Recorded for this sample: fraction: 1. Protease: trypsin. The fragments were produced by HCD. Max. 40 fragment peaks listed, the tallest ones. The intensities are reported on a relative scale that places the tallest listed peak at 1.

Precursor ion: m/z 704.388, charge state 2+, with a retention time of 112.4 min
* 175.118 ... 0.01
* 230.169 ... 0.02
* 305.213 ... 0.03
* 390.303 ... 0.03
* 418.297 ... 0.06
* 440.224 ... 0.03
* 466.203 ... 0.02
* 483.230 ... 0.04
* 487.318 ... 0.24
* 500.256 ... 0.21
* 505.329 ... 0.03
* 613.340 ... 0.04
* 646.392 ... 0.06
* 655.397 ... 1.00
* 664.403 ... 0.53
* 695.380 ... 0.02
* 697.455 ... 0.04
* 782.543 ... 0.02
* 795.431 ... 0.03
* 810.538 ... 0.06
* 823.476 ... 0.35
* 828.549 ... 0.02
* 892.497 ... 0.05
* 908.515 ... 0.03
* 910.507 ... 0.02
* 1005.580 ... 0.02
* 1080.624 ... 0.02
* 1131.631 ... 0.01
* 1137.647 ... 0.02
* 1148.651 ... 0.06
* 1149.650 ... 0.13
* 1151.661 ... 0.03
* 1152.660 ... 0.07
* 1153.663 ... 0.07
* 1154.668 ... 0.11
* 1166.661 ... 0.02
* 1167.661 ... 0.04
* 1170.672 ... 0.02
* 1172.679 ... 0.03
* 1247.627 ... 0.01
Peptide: [+304.2071]-LS[+79.9663]PLLPGGGGR, probability 0.99
Modified residues: a TMTpro tag on the N-terminus and phosphorylation on S2 | Intensity explained: 62% | Bond coverage: 5 of 10 | Order taken from the database: P3-L4, P6-G10
Peak labels: 175.12 [y1+]; 305.21 [cleaved tag]; 390.30 [a1+]; 418.30 [b1+]; 483.23 [y6-NH3+]; 487.32 [b2-H3PO4+]; 500.26 [y6+]; 613.34 [y7+]; 655.40 [precursor-H3PO4++]; 695.38 [precursor-H2O++]; 697.46 [b4-H3PO4+]; 795.43 [b4+]; 810.54 [b5-H3PO4+]; 823.48 [y9+]; 892.50 [y10-H3PO4+]; 908.52 [b5+]